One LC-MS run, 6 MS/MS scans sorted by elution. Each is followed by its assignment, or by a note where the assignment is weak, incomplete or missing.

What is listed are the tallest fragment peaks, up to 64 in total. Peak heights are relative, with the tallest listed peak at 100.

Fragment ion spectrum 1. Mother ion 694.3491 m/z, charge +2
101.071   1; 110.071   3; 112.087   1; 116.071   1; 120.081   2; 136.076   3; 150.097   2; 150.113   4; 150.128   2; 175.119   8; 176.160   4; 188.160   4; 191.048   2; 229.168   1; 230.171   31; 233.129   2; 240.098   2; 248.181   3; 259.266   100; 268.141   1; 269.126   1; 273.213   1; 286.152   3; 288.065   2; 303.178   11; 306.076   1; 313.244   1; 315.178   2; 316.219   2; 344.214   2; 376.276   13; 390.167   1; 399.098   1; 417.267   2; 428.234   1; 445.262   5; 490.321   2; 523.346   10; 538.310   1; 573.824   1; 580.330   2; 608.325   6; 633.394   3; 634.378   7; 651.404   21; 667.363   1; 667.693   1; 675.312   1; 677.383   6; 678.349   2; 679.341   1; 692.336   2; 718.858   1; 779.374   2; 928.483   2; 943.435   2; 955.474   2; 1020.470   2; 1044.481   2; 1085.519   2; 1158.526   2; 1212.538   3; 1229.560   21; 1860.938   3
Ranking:
1. [+229.1629]-NTYSPYEQR at M+1 (0.99)
Modifications: a TMT 6/10/11-plex tag on the N-terminus | Molecular formula: C58[13C]4H92N15[15N]O20 | Cleavages seen: 7 of 8
Peaks accounted for:
101.071   1 <imm(Q)>; 110.071   3 <n/a>; 112.087   1 <imm(R-NH3)>; 116.071   1 <n/a>; 120.081   2 <n/a>; 136.076   3 <imm(Y)>; 150.097   2 <n/a>; 150.113   4 <n/a>; 150.128   2 <n/a>; 175.119   8 <y1>; 176.160   4 <n/a>; 188.160   4 <n/a>; 191.048   2 <n/a>; 229.168   1 <n/a>; 230.171   31 <intact tag>; 233.129   2 <n/a>; 240.098   2 <n/a>; 248.181   3 <n/a>; 259.266   100 <n/a>; 268.141   1 <n/a>; 269.126   1 <n/a>; 273.213   1 <n/a>; 286.152   3 <y2-NH3>; 288.065   2 <n/a>; 303.178   11 <y2>; 306.076   1 <n/a>; 313.244   1 <n/a>; 315.178   2 <n/a>; 316.219   2 <a1>; 344.214   2 <b1>; 376.276   13 <n/a>; 390.167   1 <n/a>; 399.098   1 <n/a>; 417.267   2 <a2>; 428.234   1 <b2-NH3>; 445.262   5 <b2>; 490.321   2 <n/a>; 523.346   10 <n/a>; 538.310   1 <n/a>; 573.824   1 <n/a>; 580.330   2 <a3>; 608.325   6 <b3>; 633.394   3 <n/a>; 634.378   7 <n/a>; 651.404   21 <n/a>; 667.363   1 <n/a>; 667.693   1 <n/a>; 675.312   1 <y5-NH3>; 677.383   6 <n/a>; 678.349   2 <n/a>; 679.341   1 <n/a>; 692.336   2 <y5>; 718.858   1 <n/a>; 779.374   2 <y6>; 928.483   2 <n/a>; 943.435   2 <n/a>; 955.474   2 <b6>; 1020.470   2 <n/a>; 1044.481   2 <n/a>; 1085.519   2 <n/a>; 1158.526   2 <n/a>; 1212.538   3 <n/a>; 1229.560   21 <n/a>; 1860.938   3 <n/a>

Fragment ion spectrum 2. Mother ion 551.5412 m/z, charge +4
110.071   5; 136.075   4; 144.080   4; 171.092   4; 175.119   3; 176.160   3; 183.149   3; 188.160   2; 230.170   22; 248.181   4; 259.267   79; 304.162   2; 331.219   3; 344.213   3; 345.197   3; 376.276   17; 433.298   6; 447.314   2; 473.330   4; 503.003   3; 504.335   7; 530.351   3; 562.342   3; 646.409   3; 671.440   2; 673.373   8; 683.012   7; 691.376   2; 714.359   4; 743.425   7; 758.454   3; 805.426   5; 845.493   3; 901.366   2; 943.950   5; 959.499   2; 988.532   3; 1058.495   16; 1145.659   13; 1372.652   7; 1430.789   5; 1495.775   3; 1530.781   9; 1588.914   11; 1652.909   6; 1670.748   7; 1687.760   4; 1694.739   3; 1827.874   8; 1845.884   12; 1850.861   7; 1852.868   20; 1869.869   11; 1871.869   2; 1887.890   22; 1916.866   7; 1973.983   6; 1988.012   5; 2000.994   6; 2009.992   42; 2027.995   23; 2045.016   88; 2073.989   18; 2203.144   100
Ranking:
1. [+229.1629]-NTLDK[+229.1629]DNTENSDK[+229.1629] and a sodium ion in place of a proton (+21.982 Da), position not fixed by the fragments (0.30)
Peaks accounted for:
110.071   5 <n/a>; 136.075   4 <n/a>; 144.080   4 <n/a>; 171.092   4 <n/a>; 175.119   3 <n/a>; 176.160   3 <n/a>; 183.149   3 <n/a>; 188.160   2 <n/a>; 230.170   22 <intact tag>; 248.181   4 <n/a>; 259.267   79 <n/a>; 304.162   2 <n/a>; 331.219   3 <n/a>; 344.213   3 <b1>; 345.197   3 <n/a>; 376.276   17 <y1>; 433.298   6 <n/a>; 447.314   2 <n/a>; 473.330   4 <n/a>; 503.003   3 <n/a>; 504.335   7 <n/a>; 530.351   3 <a3>; 562.342   3 <n/a>; 646.409   3 <n/a>; 671.440   2 <n/a>; 673.373   8 <b4>; 683.012   7 <n/a>; 691.376   2 <n/a>; 714.359   4 <n/a>; 743.425   7 <n/a>; 758.454   3 <n/a>; 805.426   5 <n/a>; 845.493   3 <n/a>; 901.366   2 <n/a>; 943.950   5 <n/a>; 959.499   2 <n/a>; 988.532   3 <n/a>; 1058.495   16 <y7>; 1145.659   13 <b6>; 1372.652   7 <n/a>; 1430.789   5 <n/a>; 1495.775   3 <n/a>; 1530.781   9 <y9>; 1588.914   11 <n/a>; 1652.909   6 <n/a>; 1670.748   7 <n/a>; 1687.760   4 <n/a>; 1694.739   3 <n/a>; 1827.874   8 <b12>; 1845.884   12 <n/a>; 1850.861   7 <n/a>; 1852.868   20 <n/a>; 1869.869   11 <n/a>; 1871.869   2 <n/a>; 1887.890   22 <n/a>; 1916.866   7 <n/a>; 1973.983   6 <n/a>; 1988.012   5 <n/a>; 2000.994   6 <n/a>; 2009.992   42 <n/a>; 2027.995   23 <n/a>; 2045.016   88 <n/a>; 2073.989   18 <n/a>; 2203.144   100 <parent>

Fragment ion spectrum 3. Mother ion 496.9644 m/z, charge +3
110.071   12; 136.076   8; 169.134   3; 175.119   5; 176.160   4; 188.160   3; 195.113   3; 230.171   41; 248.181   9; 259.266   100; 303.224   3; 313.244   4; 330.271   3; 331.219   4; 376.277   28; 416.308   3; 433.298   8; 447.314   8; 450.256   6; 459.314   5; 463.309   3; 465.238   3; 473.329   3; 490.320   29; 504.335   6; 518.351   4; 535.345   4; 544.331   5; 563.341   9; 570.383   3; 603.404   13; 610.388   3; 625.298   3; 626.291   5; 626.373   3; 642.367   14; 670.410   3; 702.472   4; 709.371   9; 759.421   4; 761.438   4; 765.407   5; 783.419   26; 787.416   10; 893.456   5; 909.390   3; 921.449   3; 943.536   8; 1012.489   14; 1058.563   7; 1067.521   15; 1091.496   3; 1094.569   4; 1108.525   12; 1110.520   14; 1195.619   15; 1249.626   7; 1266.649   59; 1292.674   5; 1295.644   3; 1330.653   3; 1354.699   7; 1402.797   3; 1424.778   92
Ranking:
1. NEK[+229.1629]GEVIGGK[+229.1629] (0.80)
Peaks accounted for:
110.071   12 <n/a>; 136.076   8 <n/a>; 169.134   3 <n/a>; 175.119   5 <n/a>; 176.160   4 <n/a>; 188.160   3 <n/a>; 195.113   3 <n/a>; 230.171   41 <intact tag>; 248.181   9 <n/a>; 259.266   100 <n/a>; 303.224   3 <n/a>; 313.244   4 <n/a>; 330.271   3 <n/a>; 331.219   4 <n/a>; 376.277   28 <y1>; 416.308   3 <n/a>; 433.298   8 <y2>; 447.314   8 <n/a>; 450.256   6 <n/a>; 459.314   5 <n/a>; 463.309   3 <n/a>; 465.238   3 <n/a>; 473.329   3 <n/a>; 490.320   29 <y3>; 504.335   6 <n/a>; 518.351   4 <n/a>; 535.345   4 <n/a>; 544.331   5 <n/a>; 563.341   9 <n/a>; 570.383   3 <n/a>; 603.404   13 <y4>; 610.388   3 <n/a>; 625.298   3 <n/a>; 626.291   5 <n/a>; 626.373   3 <n/a>; 642.367   14 <n/a>; 670.410   3 <n/a>; 702.472   4 <y5>; 709.371   9 <n/a>; 759.421   4 <a5>; 761.438   4 <n/a>; 765.407   5 <n/a>; 783.419   26 <n/a>; 787.416   10 <b5>; 893.456   5 <n/a>; 909.390   3 <n/a>; 921.449   3 <n/a>; 943.536   8 <n/a>; 1012.489   14 <n/a>; 1058.563   7 <n/a>; 1067.521   15 <n/a>; 1091.496   3 <n/a>; 1094.569   4 <n/a>; 1108.525   12 <n/a>; 1110.520   14 <n/a>; 1195.619   15 <n/a>; 1249.626   7 <n/a>; 1266.649   59 <n/a>; 1292.674   5 <n/a>; 1295.644   3 <n/a>; 1330.653   3 <n/a>; 1354.699   7 <n/a>; 1402.797   3 <n/a>; 1424.778   92 <n/a>

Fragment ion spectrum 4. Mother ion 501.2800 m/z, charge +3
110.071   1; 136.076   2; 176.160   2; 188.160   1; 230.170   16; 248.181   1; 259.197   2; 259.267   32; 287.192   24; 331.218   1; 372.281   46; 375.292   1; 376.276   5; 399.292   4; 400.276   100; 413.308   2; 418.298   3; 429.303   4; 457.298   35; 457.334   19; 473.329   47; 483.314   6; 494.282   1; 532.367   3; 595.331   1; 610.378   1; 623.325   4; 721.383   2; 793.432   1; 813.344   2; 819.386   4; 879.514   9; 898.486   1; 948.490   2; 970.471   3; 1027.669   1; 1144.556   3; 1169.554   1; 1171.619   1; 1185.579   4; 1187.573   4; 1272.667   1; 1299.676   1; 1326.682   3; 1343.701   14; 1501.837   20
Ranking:
1. [+229.1629]-TYEPIDGVK[+229.1629], carrying a sodium ion in place of a proton (+21.982 Da) at an undetermined site (0.40)
Peaks accounted for:
110.071   1 <n/a>; 136.076   2 <imm(Y)>; 176.160   2 <n/a>; 188.160   1 <n/a>; 230.170   16 <intact tag>; 248.181   1 <n/a>; 259.197   2 <n/a>; 259.267   32 <n/a>; 287.192   24 <n/a>; 331.218   1 <b1>; 372.281   46 <n/a>; 375.292   1 <n/a>; 376.276   5 <y1>; 399.292   4 <n/a>; 400.276   100 <n/a>; 413.308   2 <n/a>; 418.298   3 <n/a>; 429.303   4 <n/a>; 457.298   35 <n/a>; 457.334   19 <y2-H2O>; 473.329   47 <n/a>; 483.314   6 <n/a>; 494.282   1 <b2>; 532.367   3 <y3>; 595.331   1 <a3>; 610.378   1 <n/a>; 623.325   4 <b3>; 721.383   2 <n/a>; 793.432   1 <n/a>; 813.344   2 <n/a>; 819.386   4 <n/a>; 879.514   9 <y6>; 898.486   1 <n/a>; 948.490   2 <n/a>; 970.471   3 <b6>; 1027.669   1 <n/a>; 1144.556   3 <n/a>; 1169.554   1 <n/a>; 1171.619   1 <y8>; 1185.579   4 <n/a>; 1187.573   4 <n/a>; 1272.667   1 <n/a>; 1299.676   1 <n/a>; 1326.682   3 <n/a>; 1343.701   14 <n/a>; 1501.837   20 <parent>

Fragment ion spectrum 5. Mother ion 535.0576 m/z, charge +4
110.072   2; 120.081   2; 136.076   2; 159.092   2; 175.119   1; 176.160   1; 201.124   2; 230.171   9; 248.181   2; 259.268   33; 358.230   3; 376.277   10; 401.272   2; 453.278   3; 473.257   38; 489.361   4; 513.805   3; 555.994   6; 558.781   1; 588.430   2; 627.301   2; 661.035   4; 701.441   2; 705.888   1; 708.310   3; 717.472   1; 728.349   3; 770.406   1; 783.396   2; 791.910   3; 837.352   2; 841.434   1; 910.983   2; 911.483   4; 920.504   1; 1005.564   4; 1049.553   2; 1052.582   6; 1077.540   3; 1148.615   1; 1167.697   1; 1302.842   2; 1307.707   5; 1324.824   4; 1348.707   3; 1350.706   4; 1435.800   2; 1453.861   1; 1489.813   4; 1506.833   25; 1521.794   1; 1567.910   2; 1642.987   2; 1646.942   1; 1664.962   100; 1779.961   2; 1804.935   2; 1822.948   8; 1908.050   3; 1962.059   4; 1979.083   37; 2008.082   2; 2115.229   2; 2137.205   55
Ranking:
1. [+229.1629]-QDPNEVK[+229.1629]EEVIK[+229.1629] and a sodium ion in place of a proton (+21.982 Da), position not fixed by the fragments (0.90)
Peaks accounted for:
110.072   2 <n/a>; 120.081   2 <n/a>; 136.076   2 <n/a>; 159.092   2 <n/a>; 175.119   1 <n/a>; 176.160   1 <n/a>; 201.124   2 <n/a>; 230.171   9 <intact tag>; 248.181   2 <n/a>; 259.268   33 <n/a>; 358.230   3 <b1>; 376.277   10 <y1>; 401.272   2 <n/a>; 453.278   3 <n/a>; 473.257   38 <b2>; 489.361   4 <y2>; 513.805   3 <n/a>; 555.994   6 <n/a>; 558.781   1 <n/a>; 588.430   2 <y3>; 627.301   2 <n/a>; 661.035   4 <n/a>; 701.441   2 <n/a>; 705.888   1 <n/a>; 708.310   3 <n/a>; 717.472   1 <y4>; 728.349   3 <n/a>; 770.406   1 <n/a>; 783.396   2 <n/a>; 791.910   3 <n/a>; 837.352   2 <n/a>; 841.434   1 <n/a>; 910.983   2 <n/a>; 911.483   4 <n/a>; 920.504   1 <n/a>; 1005.564   4 <n/a>; 1049.553   2 <n/a>; 1052.582   6 <n/a>; 1077.540   3 <n/a>; 1148.615   1 <n/a>; 1167.697   1 <n/a>; 1302.842   2 <y7>; 1307.707   5 <n/a>; 1324.824   4 <n/a>; 1348.707   3 <n/a>; 1350.706   4 <n/a>; 1435.800   2 <n/a>; 1453.861   1 <y8>; 1489.813   4 <n/a>; 1506.833   25 <n/a>; 1521.794   1 <n/a>; 1567.910   2 <y9>; 1642.987   2 <n/a>; 1646.942   1 <y10-H2O>; 1664.962   100 <y10>; 1779.961   2 <n/a>; 1804.935   2 <n/a>; 1822.948   8 <n/a>; 1908.050   3 <n/a>; 1962.059   4 <n/a>; 1979.083   37 <n/a>; 2008.082   2 <n/a>; 2115.229   2 <n/a>; 2137.205   55 <parent>

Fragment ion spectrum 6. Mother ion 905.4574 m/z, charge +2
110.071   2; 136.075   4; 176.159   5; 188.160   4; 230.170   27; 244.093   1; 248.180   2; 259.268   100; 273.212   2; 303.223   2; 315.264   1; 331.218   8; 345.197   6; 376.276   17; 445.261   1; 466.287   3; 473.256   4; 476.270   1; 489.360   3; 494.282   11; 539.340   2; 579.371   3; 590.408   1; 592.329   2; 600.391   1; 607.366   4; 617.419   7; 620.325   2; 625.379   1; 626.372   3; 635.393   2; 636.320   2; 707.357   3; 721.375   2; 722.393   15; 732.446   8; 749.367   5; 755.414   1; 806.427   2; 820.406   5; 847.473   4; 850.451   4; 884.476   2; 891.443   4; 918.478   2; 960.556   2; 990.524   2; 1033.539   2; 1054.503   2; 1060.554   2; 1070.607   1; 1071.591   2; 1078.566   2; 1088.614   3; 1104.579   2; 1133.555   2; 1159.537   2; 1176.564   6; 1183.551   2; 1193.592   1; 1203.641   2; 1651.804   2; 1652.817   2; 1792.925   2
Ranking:
1. [+229.1629]-DQFEAAYESYK[+229.1629] at M+1 (0.99)
Modifications: a TMT 6/10/11-plex tag on the N-terminus and a TMT 6/10/11-plex tag on K11 | Molecular formula: C77[13C]8H123N15[15N]2O26 | Cleavages seen: 10 of 10
Peaks accounted for:
110.071   2 <n/a>; 136.075   4 <imm(Y)>; 176.159   5 <n/a>; 188.160   4 <n/a>; 230.170   27 <intact tag>; 244.093   1 <n/a>; 248.180   2 <n/a>; 259.268   100 <n/a>; 273.212   2 <n/a>; 303.223   2 <n/a>; 315.264   1 <n/a>; 331.218   8 <n/a>; 345.197   6 <b1>; 376.276   17 <y1>; 445.261   1 <a2>; 466.287   3 <n/a>; 473.256   4 <b2>; 476.270   1 <n/a>; 489.360   3 <n/a>; 494.282   11 <n/a>; 539.340   2 <y2>; 579.371   3 <n/a>; 590.408   1 <n/a>; 592.329   2 <a3>; 600.391   1 <n/a>; 607.366   4 <n/a>; 617.419   7 <n/a>; 620.325   2 <b3>; 625.379   1 <n/a>; 626.372   3 <y3>; 635.393   2 <n/a>; 636.320   2 <n/a>; 707.357   3 <n/a>; 721.375   2 <a4>; 722.393   15 <n/a>; 732.446   8 <n/a>; 749.367   5 <b4>; 755.414   1 <y4>; 806.427   2 <n/a>; 820.406   5 <b5>; 847.473   4 <n/a>; 850.451   4 <n/a>; 884.476   2 <n/a>; 891.443   4 <b6>; 918.478   2 <y5>; 960.556   2 <n/a>; 990.524   2 <n/a>; 1033.539   2 <n/a>; 1054.503   2 <b7>; 1060.554   2 <y7>; 1070.607   1 <n/a>; 1071.591   2 <n/a>; 1078.566   2 <n/a>; 1088.614   3 <n/a>; 1104.579   2 <n/a>; 1133.555   2 <n/a>; 1159.537   2 <n/a>; 1176.564   6 <n/a>; 1183.551   2 <b8>; 1193.592   1 <n/a>; 1203.641   2 <n/a>; 1651.804   2 <n/a>; 1652.817   2 <n/a>; 1792.925   2 <n/a>

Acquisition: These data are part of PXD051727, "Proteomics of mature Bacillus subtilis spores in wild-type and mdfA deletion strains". Species sampled: Bacillus subtilis PY79. The sample: strain: PY79; material: mature spores; extract: high pH reversed-phase peptide fraction; fraction: 2. The peptides result from digestion with trypsin. MS instrument: Orbitrap Fusion.